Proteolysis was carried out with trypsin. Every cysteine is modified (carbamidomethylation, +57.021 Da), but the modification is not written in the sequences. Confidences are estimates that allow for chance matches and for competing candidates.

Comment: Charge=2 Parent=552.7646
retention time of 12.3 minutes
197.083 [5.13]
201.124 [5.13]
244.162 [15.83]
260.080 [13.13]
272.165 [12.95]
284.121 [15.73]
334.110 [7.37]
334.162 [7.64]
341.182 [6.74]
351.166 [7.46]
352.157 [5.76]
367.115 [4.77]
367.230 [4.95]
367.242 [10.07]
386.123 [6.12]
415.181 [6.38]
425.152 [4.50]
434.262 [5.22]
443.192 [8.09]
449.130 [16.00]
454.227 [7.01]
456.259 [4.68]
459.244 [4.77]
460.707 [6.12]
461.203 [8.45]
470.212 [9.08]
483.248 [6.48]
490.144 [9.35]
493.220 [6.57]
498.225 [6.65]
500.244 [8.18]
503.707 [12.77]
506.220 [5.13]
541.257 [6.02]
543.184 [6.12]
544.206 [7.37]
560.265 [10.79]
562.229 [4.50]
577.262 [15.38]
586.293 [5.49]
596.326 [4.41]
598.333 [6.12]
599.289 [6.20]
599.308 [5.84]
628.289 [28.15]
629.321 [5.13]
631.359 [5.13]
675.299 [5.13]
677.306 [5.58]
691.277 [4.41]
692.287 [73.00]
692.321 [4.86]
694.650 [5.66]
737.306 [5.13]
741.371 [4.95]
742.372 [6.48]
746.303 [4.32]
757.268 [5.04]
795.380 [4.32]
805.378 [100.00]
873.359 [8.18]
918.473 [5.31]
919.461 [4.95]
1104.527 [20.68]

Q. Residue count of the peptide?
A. Peptide length = 10 residues.

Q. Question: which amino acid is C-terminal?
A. Lysine, i.e. K.

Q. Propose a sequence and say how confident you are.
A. ADILDAM[Oxidation]DPK - secure, 99%

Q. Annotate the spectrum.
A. y2 = 244.162, a3 = 272.165, y3-H2O = 341.182, internal-DAM[Oxidation]D = 449.130, y4 = 506.220, y5 = 577.262, b6 = 599.308, y6-CH4SO = 628.289, y6 = 692.287, y7-CH4SO = 741.371, y7 = 805.378, y8 = 918.473

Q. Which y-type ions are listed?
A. y2, y4, y5, y6, y7 and y8.

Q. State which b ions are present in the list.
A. b6.